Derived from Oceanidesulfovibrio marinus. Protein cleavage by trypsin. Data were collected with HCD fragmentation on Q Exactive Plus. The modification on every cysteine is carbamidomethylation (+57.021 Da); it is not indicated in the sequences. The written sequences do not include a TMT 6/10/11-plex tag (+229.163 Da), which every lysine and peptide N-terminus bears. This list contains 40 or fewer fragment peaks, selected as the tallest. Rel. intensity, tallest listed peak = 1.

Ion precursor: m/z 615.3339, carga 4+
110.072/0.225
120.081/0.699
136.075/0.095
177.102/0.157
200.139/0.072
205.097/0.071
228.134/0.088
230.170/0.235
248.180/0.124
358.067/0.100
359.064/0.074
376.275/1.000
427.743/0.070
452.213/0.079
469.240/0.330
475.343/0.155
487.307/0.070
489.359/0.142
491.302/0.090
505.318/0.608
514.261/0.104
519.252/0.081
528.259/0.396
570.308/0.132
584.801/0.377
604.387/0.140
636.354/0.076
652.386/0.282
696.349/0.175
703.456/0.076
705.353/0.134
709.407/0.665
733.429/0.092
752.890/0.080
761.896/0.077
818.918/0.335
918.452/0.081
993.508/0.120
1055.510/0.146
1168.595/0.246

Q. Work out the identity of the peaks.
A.
y1 +K 376.275
y2 +E 505.318
y3 +F 652.386
y4 +G 709.407
b4 570.308
b8 918.452
b9 +H 1055.510
b9^2 528.259
b10 +I 1168.595
b10^2 584.801
b13^2 +PGS 705.353
b14^2 +L 761.896
b15^2 +N 818.918
y2-H2O 487.307
b9-H2O^2 519.252
b13-H2O^2 696.349
b14-H2O^2 752.890
internal FG-CO 177.102
internal LN-CO 200.139
internal FG 205.097
internal LN 228.134
internal PGSLN 469.240
immonium H 110.072
immonium F 120.081
intact tag 230.170

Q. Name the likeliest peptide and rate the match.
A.
1) DGPAFGGSHIPGSLNIGFEK	0.99

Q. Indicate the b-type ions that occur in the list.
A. b4, b8, b9, b10, b13, b14 and b15.

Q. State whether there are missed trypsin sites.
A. No site was missed.

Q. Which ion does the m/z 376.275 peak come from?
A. It is y1 at m/z 376.275: the last residue (K), charge 1+.